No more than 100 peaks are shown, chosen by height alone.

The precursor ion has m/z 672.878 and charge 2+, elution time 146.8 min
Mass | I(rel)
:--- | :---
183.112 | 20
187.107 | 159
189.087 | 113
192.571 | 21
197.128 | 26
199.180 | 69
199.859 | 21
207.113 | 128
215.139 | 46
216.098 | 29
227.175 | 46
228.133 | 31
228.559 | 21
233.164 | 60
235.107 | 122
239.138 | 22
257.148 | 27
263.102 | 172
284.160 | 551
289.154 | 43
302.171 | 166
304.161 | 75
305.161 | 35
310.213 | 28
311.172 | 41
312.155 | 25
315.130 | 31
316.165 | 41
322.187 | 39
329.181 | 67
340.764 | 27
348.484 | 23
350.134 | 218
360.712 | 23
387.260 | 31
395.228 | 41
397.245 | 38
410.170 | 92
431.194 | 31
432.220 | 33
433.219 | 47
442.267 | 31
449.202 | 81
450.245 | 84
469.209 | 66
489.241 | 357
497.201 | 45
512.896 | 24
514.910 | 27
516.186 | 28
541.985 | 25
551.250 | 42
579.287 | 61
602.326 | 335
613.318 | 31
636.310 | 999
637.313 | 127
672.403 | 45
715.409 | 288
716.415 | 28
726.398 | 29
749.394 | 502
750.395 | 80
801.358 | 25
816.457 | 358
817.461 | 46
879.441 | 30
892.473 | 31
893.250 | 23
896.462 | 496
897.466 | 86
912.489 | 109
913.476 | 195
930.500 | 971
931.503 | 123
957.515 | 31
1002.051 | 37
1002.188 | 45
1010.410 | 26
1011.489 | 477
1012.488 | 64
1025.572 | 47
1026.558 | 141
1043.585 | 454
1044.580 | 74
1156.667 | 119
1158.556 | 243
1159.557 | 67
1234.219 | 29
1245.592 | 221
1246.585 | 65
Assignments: 930.500 y8, 284.160 b3-H2O, 1043.585 y9, 816.457 y7, 489.241 y4, 602.326 y5, 715.409 y6, 913.476 y8-NH3, 302.171 b3, 1026.558 y9-NH3, 931.503 y8 M+1, 1156.667 y10, 189.087 b2, 912.489 y8-H2O, 304.161 y2, 1044.580 y9 M+1, 199.180 int LL-CO, 329.181 int LNT, 1025.572 y9-H2O, 817.461 y7 M+1, 227.175 int LL, 215.139 int TL, 311.172 int LNT-H2O, 397.245 b4-H2O, 305.161 y2 M+1, 432.220 y3, 613.318 b6-NH3, 228.133 int LN, 442.267 int TLLN, 315.130 int GQE, 216.098 int NT, 726.398 b7-NH3, 716.415 y6 M+1, 197.128 int TL-H2O
Match: STLLNTLLGQER
Probability correct: 0.99
Could also be: none
Formula: C57H101N17O20
Calculated mass: 1343.7409 Da
Precursor neutral mass: 1343.741 Da
Residues the ladder does not order: S1-T2, E11-R12
Apparently also in the isolation window: VSFDFIGEQFR, 2+, precursor 672.83. Ions: 187.107 b2, 322.187 y2, 449.202 b4, 450.245 y3, 579.287 y4, 636.310 y5, 749.394 y6, 896.462 y7, 1011.489 y8, 1158.556 y9, 1245.592 y10

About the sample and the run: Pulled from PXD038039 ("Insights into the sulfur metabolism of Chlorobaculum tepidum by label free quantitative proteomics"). The sample comes from Chlorobaculum tepidum TLS. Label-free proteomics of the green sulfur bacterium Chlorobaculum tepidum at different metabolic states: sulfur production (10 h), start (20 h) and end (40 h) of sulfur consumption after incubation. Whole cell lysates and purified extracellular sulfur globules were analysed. Sample conditions: material: whole cell lysate; time: 40 hours post incubation. The digestion used trypsin. MS2 fragmentation method: HCD.